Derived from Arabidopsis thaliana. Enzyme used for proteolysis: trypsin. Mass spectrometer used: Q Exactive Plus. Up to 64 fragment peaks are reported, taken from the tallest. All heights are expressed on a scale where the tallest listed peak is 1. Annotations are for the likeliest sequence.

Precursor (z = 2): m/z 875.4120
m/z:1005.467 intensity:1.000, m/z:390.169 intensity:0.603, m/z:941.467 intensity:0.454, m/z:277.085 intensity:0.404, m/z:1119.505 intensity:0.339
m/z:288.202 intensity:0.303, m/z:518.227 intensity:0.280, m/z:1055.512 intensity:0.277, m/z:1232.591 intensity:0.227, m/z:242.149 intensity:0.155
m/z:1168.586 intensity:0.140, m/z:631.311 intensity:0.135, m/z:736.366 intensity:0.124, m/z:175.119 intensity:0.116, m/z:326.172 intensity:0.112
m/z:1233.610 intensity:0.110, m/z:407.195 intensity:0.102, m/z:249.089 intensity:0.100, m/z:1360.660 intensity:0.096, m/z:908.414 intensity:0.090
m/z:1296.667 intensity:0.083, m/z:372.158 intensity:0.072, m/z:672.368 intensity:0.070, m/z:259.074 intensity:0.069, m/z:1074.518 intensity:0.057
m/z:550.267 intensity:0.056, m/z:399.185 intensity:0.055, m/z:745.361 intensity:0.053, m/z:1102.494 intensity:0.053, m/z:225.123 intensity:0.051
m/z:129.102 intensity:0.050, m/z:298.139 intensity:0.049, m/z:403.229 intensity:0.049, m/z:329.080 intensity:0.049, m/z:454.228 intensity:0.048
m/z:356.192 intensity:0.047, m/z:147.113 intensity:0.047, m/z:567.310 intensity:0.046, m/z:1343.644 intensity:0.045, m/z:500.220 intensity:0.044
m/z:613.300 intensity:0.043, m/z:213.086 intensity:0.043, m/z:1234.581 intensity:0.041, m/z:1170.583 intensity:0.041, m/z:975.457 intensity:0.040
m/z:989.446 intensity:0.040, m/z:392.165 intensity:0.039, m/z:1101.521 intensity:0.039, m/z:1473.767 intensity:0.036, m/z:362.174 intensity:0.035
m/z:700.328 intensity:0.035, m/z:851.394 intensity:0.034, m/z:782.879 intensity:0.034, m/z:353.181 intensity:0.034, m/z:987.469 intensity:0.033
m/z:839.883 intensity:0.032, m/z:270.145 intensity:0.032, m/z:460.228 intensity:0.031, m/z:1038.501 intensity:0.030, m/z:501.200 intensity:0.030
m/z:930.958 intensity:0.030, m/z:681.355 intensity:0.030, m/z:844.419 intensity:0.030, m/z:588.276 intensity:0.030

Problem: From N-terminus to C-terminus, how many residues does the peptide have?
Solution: 15 residues long.

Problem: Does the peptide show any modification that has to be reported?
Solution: Yes, this peptide has oxidation on M1 and oxidation on M12.

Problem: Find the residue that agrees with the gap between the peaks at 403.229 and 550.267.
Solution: It works out to 147.038, which fits methionine (M) with oxidation (residue mass 147.035).

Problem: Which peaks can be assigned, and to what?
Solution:
  175.119 y1 +R
  288.202 y2 +I
  403.229 y3 +D
  550.267 y4 +M(ox)
  736.366 y6 +SV
  851.394 y7 +D
  908.414 y8 +G
  1005.467 y9 +P
  1119.505 y10 +N
  1232.591 y11 +L
  1360.660 y12 +Q
  277.085 b2 +M(ox)E
  390.169 b3 +L
  518.227 b4 +Q
  631.311 b5 +L
  745.361 b6 +N
  672.368 y6-CH4SO
  844.419 y8-CH4SO
  941.467 y9-CH4SO
  1055.512 y10-CH4SO
  1168.586 y11-CH4SO
  213.086 b2-CH4SO
  259.074 b2-H2O
  326.172 b3-CH4SO
  372.158 b3-H2O
  454.228 b4-CH4SO
  500.220 b4-H2O
  501.200 b4-NH3
  567.310 b5-CH4SO
  613.300 b5-H2O
  681.355 b6-CH4SO
  249.089 a2
  362.174 a3
  242.149 LQ internal
  356.192 QLN internal

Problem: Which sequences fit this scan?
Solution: M(ox)ELQLNPGDSVM(ox)DIR - 0.99